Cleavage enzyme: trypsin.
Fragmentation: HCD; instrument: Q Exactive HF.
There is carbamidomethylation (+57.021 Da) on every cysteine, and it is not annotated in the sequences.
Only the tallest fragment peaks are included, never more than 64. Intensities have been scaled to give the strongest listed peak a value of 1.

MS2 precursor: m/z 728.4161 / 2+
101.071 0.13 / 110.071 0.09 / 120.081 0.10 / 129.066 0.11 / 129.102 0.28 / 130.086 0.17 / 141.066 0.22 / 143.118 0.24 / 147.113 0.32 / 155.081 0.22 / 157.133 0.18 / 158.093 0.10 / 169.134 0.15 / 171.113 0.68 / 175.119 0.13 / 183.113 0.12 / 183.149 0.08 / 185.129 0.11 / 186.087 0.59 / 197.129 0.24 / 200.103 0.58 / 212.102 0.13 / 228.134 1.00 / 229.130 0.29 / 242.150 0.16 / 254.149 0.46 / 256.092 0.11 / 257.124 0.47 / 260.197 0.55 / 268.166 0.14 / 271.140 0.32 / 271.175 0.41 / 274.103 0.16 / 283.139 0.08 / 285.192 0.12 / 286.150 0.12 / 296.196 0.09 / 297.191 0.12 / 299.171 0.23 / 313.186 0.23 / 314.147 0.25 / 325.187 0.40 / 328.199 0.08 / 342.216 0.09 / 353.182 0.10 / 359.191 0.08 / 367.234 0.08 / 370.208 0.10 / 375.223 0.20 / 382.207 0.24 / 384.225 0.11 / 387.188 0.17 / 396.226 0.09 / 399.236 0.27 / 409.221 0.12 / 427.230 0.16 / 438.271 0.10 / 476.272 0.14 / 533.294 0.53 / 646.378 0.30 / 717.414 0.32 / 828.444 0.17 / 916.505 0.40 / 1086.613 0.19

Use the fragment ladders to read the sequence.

Precursor (2+) at m/z 728.4161: neutral mass 1454.818 Da.

y series, read from the C-terminus, starting from water plus a proton (19.018):
y1 147.113: +128.095 = K
y2 260.197: +113.084 = L/I
y3 375.223: +115.026 = D
y4 476.272: +101.049 = T
y5 533.294: +57.022 = G
y6 646.378: +113.084 = L/I
y7 717.414: +71.036 = A
y9 916.505: +199.091 = possibly A + Q
y11 1086.613: +170.108 = possibly A + V, or G + L/I
MH+ - last y ion: 369.21 = residues not identified by this step

Reading from the N-terminal end, the b series starts at a proton (1.007):
b2 171.113: +170.106 = possibly A + V, or G + L/I
b3 228.134: +57.021 = G
b4 299.171: +71.037 = A
b5 370.208: +71.037 = A
b6 427.230: +57.022 = G

The complement of y 916.505 lies 113.10 from b 427.230: L/I

So far the sequence reads <170.106>GAAGL<199.091>ALGTDLK, with masses in place of the unread parts. L is written for L/I.

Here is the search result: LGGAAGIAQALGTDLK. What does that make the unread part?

- LG: calculated 170.106, observed 170.106
- AQ: calculated 199.096, observed 199.091
Whole peptide: calculated 1454.809 Da, measured 1454.818.

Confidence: very strong, 99%
Matched peaks: imm Q at 101.071, y1-H2O at 129.102, y1-NH3 at 130.086, a2 at 143.118, y1 at 147.113, b2 at 171.113, internal-GGA at 186.087, internal-GAA at 200.103, b3 at 228.134, internal-AGI at 242.150, internal-GTD-H2O at 256.092, internal-GGAA at 257.124, y2 at 260.197, internal-AQA at 271.140, a4 at 271.175, internal-GTD at 274.103, b4 at 299.171, internal-IAQ at 313.186, a5 at 342.216, b5 at 370.208, y3 at 375.223, internal-IAQA at 384.225, internal-LGTD at 387.188, a6 at 399.236, b6-H2O at 409.221, b6 at 427.230, y4 at 476.272, y5 at 533.294, y6 at 646.378, y7 at 717.414, y8-NH3 at 828.444, y9 at 916.505, y11 at 1086.613